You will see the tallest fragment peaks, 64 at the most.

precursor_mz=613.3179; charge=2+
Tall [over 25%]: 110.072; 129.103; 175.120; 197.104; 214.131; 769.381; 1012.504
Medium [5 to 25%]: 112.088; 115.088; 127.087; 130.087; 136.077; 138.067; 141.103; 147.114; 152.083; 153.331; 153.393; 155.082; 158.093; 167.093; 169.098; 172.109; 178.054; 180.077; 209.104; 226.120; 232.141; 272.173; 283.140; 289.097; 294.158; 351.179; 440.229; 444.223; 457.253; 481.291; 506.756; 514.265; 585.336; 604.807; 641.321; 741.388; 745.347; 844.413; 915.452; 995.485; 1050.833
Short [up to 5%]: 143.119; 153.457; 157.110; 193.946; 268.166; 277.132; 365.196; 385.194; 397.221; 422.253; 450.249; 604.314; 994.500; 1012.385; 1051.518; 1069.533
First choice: GRPAVC(cam)QPQGR
Match confidence: very strong, 99%
Modified residues: carbamidomethylation on C6
Molecular formula: C49H84N20O15S
Monoisotopic mass: 1224.6146 Da
Precursor error: +5.4 ppm
Intensity explained: 65%
Bonds covered: 8 of 10
Organism: Homo sapiens
Residues whose order the peaks leave open: G1-R2, P8-Q9
Fragment assignments: 112.088 [immonium R-NH3], 141.103 [internal PA-CO], 157.110 [y1-H2O], 158.093 [y1-NH3], 169.098 [internal PA], 175.120 [y1], 197.104 [b2-NH3], 214.131 [b2], 226.120 [internal QP], 232.141 [y2], 268.166 [internal PAV], 283.140 [internal PQG], 289.097 [internal C(cam)Q], 294.158 [b3-NH3], 365.196 [b4-NH3], 385.194 [b7^2], 440.229 [y4-NH3], 457.253 [y4], 481.291 [b5], 506.756 [y9^2], 604.314 [precursor-H2O^2], 604.807 [precursor-NH3^2], 641.321 [b6], 741.388 [a7], 745.347 [y6], 769.381 [b7], 844.413 [y7], 915.452 [y8], 994.500 [b9], 995.485 [y9-NH3], 1012.504 [y9], 1051.518 [b10]

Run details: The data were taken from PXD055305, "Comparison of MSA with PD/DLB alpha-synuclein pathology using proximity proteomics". The biological source of the sample is Homo sapiens. The sample: material: post-mortem brain sections (striatum and midbrain, pooled); extract: streptavidin bead capture of BAR-biotinylated proteins. Proteins were proteolysed with trypsin. MS instrument: Orbitrap Fusion | fragmentation: HCD.